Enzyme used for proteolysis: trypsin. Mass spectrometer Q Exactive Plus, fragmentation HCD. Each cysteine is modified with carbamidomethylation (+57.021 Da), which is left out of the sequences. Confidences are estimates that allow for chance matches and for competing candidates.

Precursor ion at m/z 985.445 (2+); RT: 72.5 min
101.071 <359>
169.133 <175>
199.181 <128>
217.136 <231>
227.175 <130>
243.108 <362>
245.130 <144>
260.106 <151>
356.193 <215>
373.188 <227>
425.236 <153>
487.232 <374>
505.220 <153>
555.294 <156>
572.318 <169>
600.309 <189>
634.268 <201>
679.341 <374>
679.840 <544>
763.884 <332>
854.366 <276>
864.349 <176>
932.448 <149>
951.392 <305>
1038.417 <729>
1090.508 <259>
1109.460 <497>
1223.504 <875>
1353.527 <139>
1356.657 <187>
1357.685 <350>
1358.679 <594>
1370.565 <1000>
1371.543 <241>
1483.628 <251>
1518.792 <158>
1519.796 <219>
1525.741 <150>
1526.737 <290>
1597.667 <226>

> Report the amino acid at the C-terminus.
K, that is, lysine.

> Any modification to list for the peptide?
No, none to report.

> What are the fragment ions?
505.220 = y4 | 634.268 = y5 | 864.349 = y7 | 951.392 = y8 | 1038.417 = y9 | 1109.460 = y10 | 1223.504 = y11 | 1370.565 = y12 | 1483.628 = y13 | 1597.667 = y14 | 245.130 = b2 | 373.188 = b3 | 487.232 = b4 | 600.309 = b5 | 932.448 = b8 | 1353.527 = y12-NH3 | 854.366 = y15-H2O++ | 217.136 = a2 | 572.318 = a5 | 243.108 = internal-QN | 260.106 = internal-MQ | 356.193 = internal-QNL | 101.071 = immonium Q

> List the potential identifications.
LMQNLFNASSTEEDNEK (high)

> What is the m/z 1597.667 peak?
The annotation at m/z 1597.667 is y14, which stands for the last 14 residues (NLFNASSTEEDNEK), charge 1+.

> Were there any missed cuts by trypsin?
None present.

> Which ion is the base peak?
The ion observed at m/z 1370.565 is y12. It represents the last 12 residues (FNASSTEEDNEK), charge 1+.

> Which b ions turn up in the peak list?
b2, b3, b4, b5 and b8.